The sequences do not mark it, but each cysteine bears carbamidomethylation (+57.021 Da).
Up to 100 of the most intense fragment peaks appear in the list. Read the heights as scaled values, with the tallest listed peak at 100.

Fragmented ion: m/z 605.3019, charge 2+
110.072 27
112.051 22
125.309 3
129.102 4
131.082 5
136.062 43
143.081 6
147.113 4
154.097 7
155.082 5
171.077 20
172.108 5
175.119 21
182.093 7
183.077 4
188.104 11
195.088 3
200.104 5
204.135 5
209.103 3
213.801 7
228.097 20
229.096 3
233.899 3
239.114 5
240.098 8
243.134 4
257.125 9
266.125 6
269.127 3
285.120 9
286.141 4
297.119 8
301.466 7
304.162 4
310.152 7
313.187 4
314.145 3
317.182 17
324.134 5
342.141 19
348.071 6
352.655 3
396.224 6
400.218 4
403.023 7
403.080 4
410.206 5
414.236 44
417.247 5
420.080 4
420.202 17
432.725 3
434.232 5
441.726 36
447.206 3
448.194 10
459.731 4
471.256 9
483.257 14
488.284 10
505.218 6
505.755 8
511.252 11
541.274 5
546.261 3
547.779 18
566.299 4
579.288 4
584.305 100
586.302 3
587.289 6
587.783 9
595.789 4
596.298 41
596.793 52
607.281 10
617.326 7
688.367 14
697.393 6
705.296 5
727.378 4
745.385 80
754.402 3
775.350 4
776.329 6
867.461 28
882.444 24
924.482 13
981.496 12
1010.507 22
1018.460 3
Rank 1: QAGAHGAEALER
Conf.: 99%
Next best: nothing close
Monoisotopic mass: 1208.5898 Da
Precursor mass error: -0.5 ppm
Bond coverage: 11 of 11
Cleavage: one end was not made by the enzyme
Residues the ladder does not order: none
What each peak is: 175.119 y1, 304.162 y2, 417.247 y3, 488.284 y4, 617.326 y5, 688.367 y6, 745.385 y7, 882.444 y8, 441.726 y8^2, 1010.507 y10, 505.755 y10^2, 541.274 y11^2, 200.104 b2, 257.125 b3, 400.218 y3-17, 471.256 y4-17, 727.378 y7-18, 432.725 y8-18^2, 182.093 b2-18, 183.077 b2-17, 239.114 b3-18, 240.098 b3-17, 310.152 b4-18, 447.206 b5-18, 448.194 b5-17, 505.218 b6-17, 705.296 b8-17, 775.350 b9-18, 776.329 b9-17, 1018.460 b11-17, 172.108 a2, 596.298 prec-18^2, 596.793 prec-17^2, 195.088 internal HG, 209.103 internal AH, 243.134 internal LE, 266.125 internal GAH, 110.072 imm H

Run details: The sample comes from Sus scrofa domesticus. The proteins underwent trypsin digestion. The spectra come from Q Exactive HF, and fragmentation was by HCD.